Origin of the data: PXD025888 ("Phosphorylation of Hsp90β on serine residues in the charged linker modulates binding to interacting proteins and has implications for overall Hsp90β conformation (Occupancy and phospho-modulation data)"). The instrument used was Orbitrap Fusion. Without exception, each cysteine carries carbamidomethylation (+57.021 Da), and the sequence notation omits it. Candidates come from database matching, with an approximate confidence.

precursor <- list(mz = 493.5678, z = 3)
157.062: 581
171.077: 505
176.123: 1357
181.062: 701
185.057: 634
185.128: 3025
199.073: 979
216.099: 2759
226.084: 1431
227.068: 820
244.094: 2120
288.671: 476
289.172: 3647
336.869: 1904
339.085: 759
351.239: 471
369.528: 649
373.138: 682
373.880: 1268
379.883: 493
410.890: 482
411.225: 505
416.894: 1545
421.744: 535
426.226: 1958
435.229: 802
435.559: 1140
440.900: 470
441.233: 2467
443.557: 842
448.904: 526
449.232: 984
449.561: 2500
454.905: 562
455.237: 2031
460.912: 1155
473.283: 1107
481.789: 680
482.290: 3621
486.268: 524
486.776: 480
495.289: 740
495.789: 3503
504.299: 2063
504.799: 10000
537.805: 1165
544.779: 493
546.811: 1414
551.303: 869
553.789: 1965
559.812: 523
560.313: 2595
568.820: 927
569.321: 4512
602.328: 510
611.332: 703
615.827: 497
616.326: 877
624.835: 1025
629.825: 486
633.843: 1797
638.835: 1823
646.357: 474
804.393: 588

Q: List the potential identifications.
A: NEEPVR[Label:13C(6)15N(4)]S[Phospho]PER[Label:13C(6)15N(4)]R[Label:13C(6)15N(4)]
Estimated confidence: very strong, 99%

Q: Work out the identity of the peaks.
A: 504.80 y8-H3PO4 2+, 569.32 y9-H3PO4 2+, 289.17 y4 2+, 185.13 y1, 216.10 a2, 560.31 y4-NH3, 244.09 b2, 553.79 y8 2+, 633.84 y10-H3PO4 2+, 226.08 b2-H2O, 176.12 y2 2+, 460.91 parent-H3PO4 3+, 227.07 b2-NH3, 373.14 b3, 369.53 y8 3+, 804.39 b7-H3PO4, 544.78 y8-H2O 2+, 646.36 y5-H3PO4, 351.24 y2